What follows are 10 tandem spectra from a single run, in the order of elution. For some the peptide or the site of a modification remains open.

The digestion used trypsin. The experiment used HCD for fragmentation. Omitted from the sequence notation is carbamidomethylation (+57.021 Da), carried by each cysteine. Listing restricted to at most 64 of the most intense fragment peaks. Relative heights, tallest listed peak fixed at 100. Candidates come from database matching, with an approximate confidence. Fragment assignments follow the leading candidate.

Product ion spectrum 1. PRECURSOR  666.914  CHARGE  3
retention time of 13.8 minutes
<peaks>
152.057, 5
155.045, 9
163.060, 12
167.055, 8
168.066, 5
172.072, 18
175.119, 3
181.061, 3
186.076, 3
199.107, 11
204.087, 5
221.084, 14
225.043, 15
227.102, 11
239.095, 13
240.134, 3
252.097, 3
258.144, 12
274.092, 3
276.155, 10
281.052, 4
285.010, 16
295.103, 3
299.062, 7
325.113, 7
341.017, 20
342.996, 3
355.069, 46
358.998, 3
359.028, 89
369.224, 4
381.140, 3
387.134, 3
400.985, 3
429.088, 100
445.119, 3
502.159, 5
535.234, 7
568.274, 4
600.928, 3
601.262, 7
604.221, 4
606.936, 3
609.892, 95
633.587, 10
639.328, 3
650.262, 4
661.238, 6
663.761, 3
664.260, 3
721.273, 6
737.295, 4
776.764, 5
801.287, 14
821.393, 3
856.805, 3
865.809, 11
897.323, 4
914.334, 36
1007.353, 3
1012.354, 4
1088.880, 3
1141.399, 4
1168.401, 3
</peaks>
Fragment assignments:
ion	m/z
y(2) +EK	276.155
y(5) +GSD	535.234
y(6) +D	650.262
y(7) +S	737.295
y(8) +C	897.323
y(9) +D	1012.354
y(10) +E	1141.399
y(12)²⁺ +GK	663.761
y(13)²⁺ +D	721.273
y(14)²⁺ +C	801.287
y(15)²⁺ +E	865.809
y(16)²⁺ +P	914.334
y(16)³⁺	609.892
b(2) +GN	172.072
y(2)-H2O	258.144
y(15)-H2O²⁺	856.805
b(2)-NH3	155.045
b(3)-NH3	252.097
b(4)-NH3	381.140
precursor-NH3³⁺	661.238
int PEC	387.134
int PECD	502.159
y(12)²⁺ M+1	664.260
Top hit: GNPECDGKEDCSDGSDEK [99%]
PTMs: only the fixed ones | Calculated mass: 1997.7215 Da | Bonds covered: 12 of 17 | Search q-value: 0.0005

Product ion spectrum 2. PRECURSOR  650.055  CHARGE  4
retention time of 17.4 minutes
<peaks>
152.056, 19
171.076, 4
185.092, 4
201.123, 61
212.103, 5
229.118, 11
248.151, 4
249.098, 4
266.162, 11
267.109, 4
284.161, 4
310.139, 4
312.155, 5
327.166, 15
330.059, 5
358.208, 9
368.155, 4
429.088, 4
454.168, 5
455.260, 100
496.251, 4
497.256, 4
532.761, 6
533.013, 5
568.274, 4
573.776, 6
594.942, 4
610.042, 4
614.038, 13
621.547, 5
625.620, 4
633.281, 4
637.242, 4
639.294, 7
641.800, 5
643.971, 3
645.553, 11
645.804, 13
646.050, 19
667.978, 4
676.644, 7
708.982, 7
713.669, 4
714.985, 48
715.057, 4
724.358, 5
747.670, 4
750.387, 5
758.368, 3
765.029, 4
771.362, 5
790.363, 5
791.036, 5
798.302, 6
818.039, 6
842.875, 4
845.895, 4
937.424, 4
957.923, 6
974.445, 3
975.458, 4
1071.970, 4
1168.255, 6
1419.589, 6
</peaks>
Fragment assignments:
ion	m/z
y(3) +PNK	358.208
y(4) +P	455.260
y(7) +SND	771.362
y(17)²⁺	937.424
y(18)³⁺ +K	667.978
y(19)³⁺ +H	713.669
y(21)³⁺ +TE	790.363
b(2) +DL	229.118
b(6)	724.358
b(18)³⁺	676.644
b(19)²⁺ +D	1071.970
b(19)³⁺	714.985
b(3)-H2O	312.155
a(2)	201.123
precursor-H2O⁴⁺	645.553
int PS	185.092
int PN	212.103
int EH-H2O	249.098
int HK	266.162
int EH	267.109
int PSV	284.161
int DPP	310.139
int TEH	368.155
int DHSN	454.168
int TEHK	496.251
precursor-H2O⁴⁺ M+1	645.804
precursor-H2O⁴⁺ M+2	646.050
Top hit: DLTEHKPSVSNHTQDHSNDPPNK [90%]
PTMs: none | Calculated mass: 2596.1902 Da | Bonds covered: 8 of 22 | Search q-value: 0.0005

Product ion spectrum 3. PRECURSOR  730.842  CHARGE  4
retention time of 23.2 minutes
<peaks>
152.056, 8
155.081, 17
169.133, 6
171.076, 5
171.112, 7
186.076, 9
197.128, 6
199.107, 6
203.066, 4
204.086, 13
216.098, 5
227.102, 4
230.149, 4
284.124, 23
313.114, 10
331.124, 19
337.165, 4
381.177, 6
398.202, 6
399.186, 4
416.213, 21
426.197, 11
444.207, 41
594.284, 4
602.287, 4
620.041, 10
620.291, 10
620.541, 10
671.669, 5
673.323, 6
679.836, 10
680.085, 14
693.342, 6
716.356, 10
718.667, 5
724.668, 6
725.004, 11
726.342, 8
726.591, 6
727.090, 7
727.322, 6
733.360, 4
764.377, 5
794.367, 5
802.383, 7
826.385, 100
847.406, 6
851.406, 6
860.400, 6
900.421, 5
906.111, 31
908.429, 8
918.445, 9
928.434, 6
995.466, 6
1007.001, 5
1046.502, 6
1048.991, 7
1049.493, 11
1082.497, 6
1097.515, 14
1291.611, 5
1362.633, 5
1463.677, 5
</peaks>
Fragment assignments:
ion	m/z
y(7)	847.406
y(8) +A	918.445
y(9) +Q	1046.502
y(12) +SSA	1291.611
y(13) +A	1362.633
y(14) +T	1463.677
y(18)²⁺	900.421
y(21)²⁺ +PAE	1048.991
y(22)²⁺ +P	1097.515
y(25)³⁺ +PGE	826.385
b(3) +GAS	216.098
b(4) +D	331.124
b(5) +L	444.207
b(8) +PGE	727.322
b(4)-H2O	313.114
b(5)-H2O	426.197
a(5)	416.213
precursor-H2O⁴⁺	726.342
precursor-NH3⁴⁺	726.591
int PG	155.081
int EP-CO	199.107
int SD	203.066
int EP	227.102
int PGE	284.124
int PGEP	381.177
y(21)²⁺ M+1	1049.493
Top hit: GASDLPGEPPAEGAAHTASSAQADCTARPK [90%]
PTMs: only the fixed ones | Calculated mass: 2919.3417 Da | Bonds covered: 12 of 29 | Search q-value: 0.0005

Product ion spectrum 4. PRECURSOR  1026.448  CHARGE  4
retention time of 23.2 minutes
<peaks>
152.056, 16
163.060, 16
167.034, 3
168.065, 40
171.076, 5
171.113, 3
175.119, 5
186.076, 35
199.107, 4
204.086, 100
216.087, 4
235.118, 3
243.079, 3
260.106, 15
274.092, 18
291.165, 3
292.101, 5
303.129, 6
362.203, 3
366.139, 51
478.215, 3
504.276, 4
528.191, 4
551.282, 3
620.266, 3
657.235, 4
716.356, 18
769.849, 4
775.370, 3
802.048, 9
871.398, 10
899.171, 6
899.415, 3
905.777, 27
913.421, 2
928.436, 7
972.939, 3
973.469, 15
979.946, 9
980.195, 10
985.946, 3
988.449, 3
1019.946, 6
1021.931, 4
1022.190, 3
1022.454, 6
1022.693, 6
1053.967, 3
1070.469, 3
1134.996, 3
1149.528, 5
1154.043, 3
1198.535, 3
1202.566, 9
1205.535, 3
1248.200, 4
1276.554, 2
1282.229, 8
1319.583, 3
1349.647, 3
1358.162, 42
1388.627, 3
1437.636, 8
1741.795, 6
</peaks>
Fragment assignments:
ion	m/z
y(3) +GSK	291.165
y(4) +A	362.203
y(19)²⁺	1019.946
y(20)²⁺ +T	1070.469
y(22)²⁺ +QQ	1198.535
b(2) +MQ	260.106
b(2)-NH3	243.079
b(25)-NH3²⁺	1437.636
precursor-H2O⁴⁺	1021.931
precursor-NH3⁴⁺	1022.190
Top hit: MQVDQEEPHVEEQQQQTPAENKAESEEM(ox)ETSQAGSK [60%]

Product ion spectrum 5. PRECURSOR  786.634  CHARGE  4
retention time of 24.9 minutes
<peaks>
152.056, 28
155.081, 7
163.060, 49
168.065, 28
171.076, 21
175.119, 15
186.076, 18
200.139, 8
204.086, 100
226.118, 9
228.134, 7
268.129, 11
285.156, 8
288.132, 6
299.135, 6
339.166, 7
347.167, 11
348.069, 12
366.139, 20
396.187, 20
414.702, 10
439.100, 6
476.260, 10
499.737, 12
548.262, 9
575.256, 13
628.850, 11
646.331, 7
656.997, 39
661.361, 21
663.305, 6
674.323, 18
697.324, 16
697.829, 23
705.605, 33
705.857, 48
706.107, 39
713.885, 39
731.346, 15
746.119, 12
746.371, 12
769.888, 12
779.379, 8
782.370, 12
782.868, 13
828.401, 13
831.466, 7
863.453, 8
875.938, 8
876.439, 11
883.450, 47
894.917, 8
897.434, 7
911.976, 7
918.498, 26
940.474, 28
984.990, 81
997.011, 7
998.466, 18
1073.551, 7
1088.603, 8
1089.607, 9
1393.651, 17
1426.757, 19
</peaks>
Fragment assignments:
ion	m/z
y(1) +R	175.119
y(4) +FPG	476.260
y(12)²⁺	705.857
y(13)²⁺ +Q	769.888
y(12)-NH3	1393.651
y(12)-NH3²⁺	697.324
precursor-NH3⁴⁺	782.370
y(12)-NH3²⁺ M+1	697.829
Top hit: YFVSLFEDKTDLFQDVKWSDFGFPGR [60%]

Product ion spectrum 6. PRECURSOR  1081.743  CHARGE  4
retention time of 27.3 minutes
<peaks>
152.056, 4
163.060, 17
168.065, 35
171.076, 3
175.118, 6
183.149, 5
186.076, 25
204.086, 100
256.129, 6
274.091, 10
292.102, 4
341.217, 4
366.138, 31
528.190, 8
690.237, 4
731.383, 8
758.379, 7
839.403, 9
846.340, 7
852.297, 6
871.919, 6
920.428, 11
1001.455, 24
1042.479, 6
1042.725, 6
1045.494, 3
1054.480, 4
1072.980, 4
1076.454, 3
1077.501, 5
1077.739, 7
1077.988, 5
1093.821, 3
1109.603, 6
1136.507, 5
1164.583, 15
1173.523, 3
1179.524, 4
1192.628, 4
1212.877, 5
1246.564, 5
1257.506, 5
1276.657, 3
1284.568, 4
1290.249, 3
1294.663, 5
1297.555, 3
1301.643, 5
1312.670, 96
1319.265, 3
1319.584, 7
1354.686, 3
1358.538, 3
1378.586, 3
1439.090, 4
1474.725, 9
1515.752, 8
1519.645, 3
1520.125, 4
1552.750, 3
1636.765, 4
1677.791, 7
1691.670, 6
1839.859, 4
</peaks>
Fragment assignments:
ion	m/z
y(1) +R	175.118
y(11)	1164.583
y(12) +H	1301.643
y(30)³⁺	1093.821
y(31)³⁺ +Q	1136.507
y(33)³⁺ +TQ	1212.877
y(35)³⁺ +MT	1290.249
b(3) +TGP	256.129
b(10)	1045.494
b(12) +SN	1246.564
Top hit: TGPLSMTTQQSNSQSFSTSHEGLEEDKDHPTTSTLTSSNR [90%]
PTMs: none | Calculated mass: 4322.9469 Da | Bonds covered: 9 of 39 | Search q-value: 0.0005

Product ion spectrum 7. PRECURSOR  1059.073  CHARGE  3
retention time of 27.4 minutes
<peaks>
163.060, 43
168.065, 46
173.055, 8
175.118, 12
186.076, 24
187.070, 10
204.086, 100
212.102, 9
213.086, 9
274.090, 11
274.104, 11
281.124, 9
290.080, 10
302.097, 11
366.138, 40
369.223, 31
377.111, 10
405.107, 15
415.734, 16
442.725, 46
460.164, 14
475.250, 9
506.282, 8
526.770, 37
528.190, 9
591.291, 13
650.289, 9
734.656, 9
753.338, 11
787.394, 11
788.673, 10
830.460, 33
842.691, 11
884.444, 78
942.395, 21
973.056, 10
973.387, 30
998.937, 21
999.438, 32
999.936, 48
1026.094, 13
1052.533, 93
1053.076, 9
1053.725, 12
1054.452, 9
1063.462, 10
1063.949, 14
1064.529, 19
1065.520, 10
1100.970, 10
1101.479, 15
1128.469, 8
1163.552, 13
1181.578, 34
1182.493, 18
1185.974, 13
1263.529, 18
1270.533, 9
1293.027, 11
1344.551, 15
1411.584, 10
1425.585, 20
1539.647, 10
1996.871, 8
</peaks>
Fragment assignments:
ion	m/z
y(5)	650.289
y(9)	1064.529
y(18)²⁺	1063.949
y(19)²⁺ +E	1128.469
y(20)²⁺ +D	1185.974
y(22)²⁺ +DV	1293.027
b(2) +DG	173.055
b(3) +E	302.097
a(3)	274.104
precursor-H2O³⁺	1053.076
Top hit: DGECEDVDECAM(ox)GTHTCQPGFLCQNTK [90%]
PTMs: oxidation on M12 | Calculated mass: 3174.2093 Da | Bonds covered: 8 of 26 | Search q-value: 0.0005
Probable co-eluting peptide: GEGESPPVNGTDEAAGATGDAIEPAPPSQGAEAK, 3+, precursor 1059.82. Ions: b(2) 187.070, b(5) 460.164, y(5) 475.250, b(8) 753.338, y(8) 787.394, y(9) 884.444, y(11) 1052.533, y(12) 1181.578, b(17) 1539.647, b(22) 1996.871

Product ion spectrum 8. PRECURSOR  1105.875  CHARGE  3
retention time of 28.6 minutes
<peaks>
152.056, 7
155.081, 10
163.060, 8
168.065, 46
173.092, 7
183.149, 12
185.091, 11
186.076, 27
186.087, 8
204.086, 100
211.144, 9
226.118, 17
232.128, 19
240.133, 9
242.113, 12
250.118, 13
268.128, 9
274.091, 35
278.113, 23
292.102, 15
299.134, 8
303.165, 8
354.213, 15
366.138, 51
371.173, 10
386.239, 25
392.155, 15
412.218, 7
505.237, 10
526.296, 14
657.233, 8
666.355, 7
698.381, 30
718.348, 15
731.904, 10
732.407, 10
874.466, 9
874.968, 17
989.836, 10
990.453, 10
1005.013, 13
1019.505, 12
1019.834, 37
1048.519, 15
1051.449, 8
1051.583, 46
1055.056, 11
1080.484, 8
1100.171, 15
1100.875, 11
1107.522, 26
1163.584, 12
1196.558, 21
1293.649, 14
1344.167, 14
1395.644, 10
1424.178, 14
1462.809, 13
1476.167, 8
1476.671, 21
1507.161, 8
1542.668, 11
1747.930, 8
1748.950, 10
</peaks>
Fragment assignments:
ion	m/z
y(4)	386.239
y(7) +PSQ	698.381
y(10) +PQK	1051.583
y(10)²⁺	526.296
y(14)	1462.809
y(14)²⁺	731.904
y(17) +PST	1747.930
y(17)²⁺	874.466
y(20)²⁺ +SSS	1005.013
y(23)²⁺ +SMV	1163.584
y(30)³⁺	1019.505
y(31)³⁺ +S	1048.519
b(2) +AT	173.092
b(10)	990.453
b(2)-H2O	155.081
b(3)-H2O	242.113
a(3)	232.128
int PAA	240.133
int PSN	299.134
int PQK	354.213
int PLC	371.173
int PSNI	412.218
int PQKPSQ	666.355
y(14)²⁺ M+1	732.407
y(17)²⁺ M+1	874.968
y(30)³⁺ M+1	1019.834
Top hit: ATSPLCTSTASMVSSSPSTPSNIPQKPSQPAAK [90%]
PTMs: only the fixed ones | Calculated mass: 3314.6123 Da | Bonds covered: 9 of 32 | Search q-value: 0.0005

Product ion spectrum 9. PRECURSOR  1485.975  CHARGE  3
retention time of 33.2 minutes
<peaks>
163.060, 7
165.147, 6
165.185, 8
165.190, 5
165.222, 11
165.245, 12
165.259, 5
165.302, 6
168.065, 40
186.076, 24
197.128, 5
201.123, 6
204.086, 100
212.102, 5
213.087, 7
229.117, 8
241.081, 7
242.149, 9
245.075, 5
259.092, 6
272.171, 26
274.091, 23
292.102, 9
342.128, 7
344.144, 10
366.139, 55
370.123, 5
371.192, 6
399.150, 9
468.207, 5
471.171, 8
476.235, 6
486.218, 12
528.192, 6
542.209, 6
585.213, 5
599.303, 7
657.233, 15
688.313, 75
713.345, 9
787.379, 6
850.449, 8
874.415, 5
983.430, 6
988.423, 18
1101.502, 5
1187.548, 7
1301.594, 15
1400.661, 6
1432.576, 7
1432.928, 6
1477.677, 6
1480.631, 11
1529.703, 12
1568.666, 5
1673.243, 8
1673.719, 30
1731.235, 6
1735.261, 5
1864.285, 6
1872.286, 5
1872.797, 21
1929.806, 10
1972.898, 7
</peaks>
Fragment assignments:
ion	m/z
y(8)	988.423
y(9) +L	1101.502
y(32)²⁺	1872.286
b(3) +AAV	242.149
b(4) +E	371.192
b(5) +D	486.218
b(6) +I	599.303
b(7) +N	713.345
b(5)-H2O	468.207
Top hit: AAVEDINPADDPNNQGEDEFEEAEQVREENLPDENEEQK [60%]

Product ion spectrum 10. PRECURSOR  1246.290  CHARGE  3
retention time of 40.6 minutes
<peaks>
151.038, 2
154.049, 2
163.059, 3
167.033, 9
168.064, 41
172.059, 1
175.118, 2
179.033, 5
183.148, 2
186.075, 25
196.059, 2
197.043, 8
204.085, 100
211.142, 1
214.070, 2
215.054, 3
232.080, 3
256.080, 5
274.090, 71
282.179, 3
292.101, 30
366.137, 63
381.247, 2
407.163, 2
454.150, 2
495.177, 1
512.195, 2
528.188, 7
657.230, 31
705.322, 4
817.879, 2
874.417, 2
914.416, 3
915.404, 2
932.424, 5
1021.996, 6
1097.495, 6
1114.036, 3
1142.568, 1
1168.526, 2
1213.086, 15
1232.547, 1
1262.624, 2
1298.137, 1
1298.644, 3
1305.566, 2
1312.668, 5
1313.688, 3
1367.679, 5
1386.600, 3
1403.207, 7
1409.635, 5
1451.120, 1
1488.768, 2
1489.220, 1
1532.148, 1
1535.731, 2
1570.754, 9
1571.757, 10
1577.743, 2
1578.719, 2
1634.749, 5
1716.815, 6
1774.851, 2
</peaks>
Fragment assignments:
ion	m/z
y(1) +R	175.118
y(10)	1097.495
y(11) +A	1168.526
y(14) +PGS	1409.635
y(14)²⁺	705.322
y(17) +GPA	1634.749
y(17)²⁺	817.879
y(18)²⁺ +I	874.417
y(21)²⁺ +PPT	1021.996
y(23)²⁺ +PS	1114.036
y(25)²⁺ +PT	1213.086
y(26)²⁺ +V	1262.624
y(27)²⁺ +A	1298.137
y(29)²⁺ +PI	1403.207
b(10)	932.424
b(12) +PI	1142.568
b(14) +AV	1312.668
b(10)-H2O	914.416
b(10)-NH3	915.404
y(27)²⁺ M+1	1298.644
Top hit: ENSGSSSIGIPIAVPTPSPPTIGPAPGSAPGSQYGTMTR [90%]
PTMs: none | Calculated mass: 3735.8414 Da | Bonds covered: 12 of 38 | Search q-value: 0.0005